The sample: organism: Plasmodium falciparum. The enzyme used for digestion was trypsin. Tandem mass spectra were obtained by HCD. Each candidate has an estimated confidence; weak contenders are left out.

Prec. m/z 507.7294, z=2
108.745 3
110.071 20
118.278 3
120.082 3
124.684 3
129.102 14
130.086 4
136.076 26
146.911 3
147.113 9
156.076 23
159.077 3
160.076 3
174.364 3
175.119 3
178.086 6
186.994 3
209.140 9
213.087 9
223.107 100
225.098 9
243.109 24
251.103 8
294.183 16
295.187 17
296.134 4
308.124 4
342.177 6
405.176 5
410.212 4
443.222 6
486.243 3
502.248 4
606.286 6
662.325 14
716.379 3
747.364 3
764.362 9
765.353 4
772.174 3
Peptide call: SYGTYTVSH - 0.99
Bond coverage: 7 of 8
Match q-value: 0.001
Cleavage: one end was not made by the enzyme
Residues whose order the peaks leave open: S1-Y2
Peak identities:
ion	m/z
imm(H)	110.071
imm(Y)	136.076
y1	156.076
internal-GT	159.077
a2	223.107
y2-18	225.098
y2	243.109
b2	251.103
b3	308.124
y3	342.177
y4	443.222
y5	606.286
y7	764.362